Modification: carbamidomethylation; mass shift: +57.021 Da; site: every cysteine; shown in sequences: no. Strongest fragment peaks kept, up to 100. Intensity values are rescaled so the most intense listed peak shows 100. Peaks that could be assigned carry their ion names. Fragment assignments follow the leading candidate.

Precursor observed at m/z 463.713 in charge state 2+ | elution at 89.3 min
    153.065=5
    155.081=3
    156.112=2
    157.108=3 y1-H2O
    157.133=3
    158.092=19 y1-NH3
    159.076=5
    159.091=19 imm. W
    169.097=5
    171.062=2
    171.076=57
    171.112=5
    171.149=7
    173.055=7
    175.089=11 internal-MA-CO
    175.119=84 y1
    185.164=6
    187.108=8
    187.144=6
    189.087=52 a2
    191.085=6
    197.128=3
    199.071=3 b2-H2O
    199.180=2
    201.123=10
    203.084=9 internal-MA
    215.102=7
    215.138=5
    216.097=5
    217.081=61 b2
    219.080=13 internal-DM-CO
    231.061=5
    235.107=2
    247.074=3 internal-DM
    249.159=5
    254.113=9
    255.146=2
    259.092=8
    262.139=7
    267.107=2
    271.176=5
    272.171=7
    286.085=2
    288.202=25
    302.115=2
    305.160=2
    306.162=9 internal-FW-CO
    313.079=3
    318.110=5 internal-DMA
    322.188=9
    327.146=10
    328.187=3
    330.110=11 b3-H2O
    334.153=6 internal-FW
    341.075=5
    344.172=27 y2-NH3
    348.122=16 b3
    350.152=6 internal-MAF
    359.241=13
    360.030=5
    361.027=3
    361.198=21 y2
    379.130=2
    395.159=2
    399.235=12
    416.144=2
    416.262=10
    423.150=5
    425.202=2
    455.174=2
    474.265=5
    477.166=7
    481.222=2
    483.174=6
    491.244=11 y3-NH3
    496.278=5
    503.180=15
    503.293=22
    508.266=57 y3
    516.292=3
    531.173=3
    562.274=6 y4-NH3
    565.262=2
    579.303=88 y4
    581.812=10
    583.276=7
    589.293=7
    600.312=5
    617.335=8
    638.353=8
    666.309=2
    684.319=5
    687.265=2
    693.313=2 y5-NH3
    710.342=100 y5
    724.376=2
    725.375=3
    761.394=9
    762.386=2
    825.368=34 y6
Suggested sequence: TDMAFWR, probability 0.99
Modified residues: none
Formula: C42H59N11O11S
Intensity explained: 59%
Backbone bonds with an ion: 6 of 6
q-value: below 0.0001
Protein's organism: Ruegeria pomeroyi
Neutral mass: 925.411 Da

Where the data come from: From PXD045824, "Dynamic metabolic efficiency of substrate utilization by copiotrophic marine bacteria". Species in the dataset: Alteromonas macleodii and Ruegeria pomeroyi DSS-3. Recorded for this sample: strain: DSS-3; material: cells; medium: acetate. Proteins were proteolysed with trypsin. These spectra were measured on Orbitrap Fusion.